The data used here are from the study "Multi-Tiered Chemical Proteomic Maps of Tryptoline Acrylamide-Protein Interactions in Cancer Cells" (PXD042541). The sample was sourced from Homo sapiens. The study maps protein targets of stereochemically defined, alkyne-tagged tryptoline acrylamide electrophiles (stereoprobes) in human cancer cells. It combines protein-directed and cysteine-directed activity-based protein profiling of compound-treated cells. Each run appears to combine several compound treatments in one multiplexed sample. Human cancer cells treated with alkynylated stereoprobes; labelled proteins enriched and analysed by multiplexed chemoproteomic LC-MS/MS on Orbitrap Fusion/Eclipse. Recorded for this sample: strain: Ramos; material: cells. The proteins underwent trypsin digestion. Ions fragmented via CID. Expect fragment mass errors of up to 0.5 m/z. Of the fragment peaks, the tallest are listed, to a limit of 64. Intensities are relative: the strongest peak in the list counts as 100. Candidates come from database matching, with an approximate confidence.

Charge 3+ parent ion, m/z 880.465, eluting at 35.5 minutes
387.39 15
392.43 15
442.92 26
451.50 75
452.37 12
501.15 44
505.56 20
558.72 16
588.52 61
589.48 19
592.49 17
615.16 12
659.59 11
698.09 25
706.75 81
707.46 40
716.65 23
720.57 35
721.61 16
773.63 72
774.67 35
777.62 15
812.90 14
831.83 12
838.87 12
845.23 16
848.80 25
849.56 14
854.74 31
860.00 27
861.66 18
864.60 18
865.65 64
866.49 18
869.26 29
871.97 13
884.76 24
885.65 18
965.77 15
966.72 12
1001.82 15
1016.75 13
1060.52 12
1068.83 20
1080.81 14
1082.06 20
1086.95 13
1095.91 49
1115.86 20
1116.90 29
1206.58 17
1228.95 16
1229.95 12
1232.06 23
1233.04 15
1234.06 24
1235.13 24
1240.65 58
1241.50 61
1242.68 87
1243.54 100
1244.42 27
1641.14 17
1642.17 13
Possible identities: {"[+304.2071]-SLSQGSTNSNMLDVQGGAHK[+304.2071]": 0.99}
Elemental formula: C97[13C]14H185N29[15N]4O38S
Calculated mass: 2638.3630 Da
Explained intensity: 38%
Bond coverage: 15 of 19
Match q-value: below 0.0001
From protein: Rap guanine nucleotide exchange factor 6 (RAPGEF6, Q8TEU7)
Neutral mass: 2638.373 Da
Annotation: 451.50 -> y1, 588.52 -> y2, 659.59 -> y3, 716.65 -> y4, 773.63 -> y5, 387.39 -> y5++, 501.15 -> y7++, 558.72 -> y8++, 1228.95 -> y9, 615.16 -> y9++, 392.43 -> b1, 505.56 -> b2, 592.49 -> b3, 720.57 -> b4, 777.62 -> b5, 864.60 -> b6, 965.77 -> b7, 706.75 -> b11++, 1115.86 -> y8 or y19-H2O++, 452.37 -> y1 13C, 589.48 -> y2 13C, 721.61 -> b4 13C, 774.67 -> y5 13C, 1229.95 -> y9 13C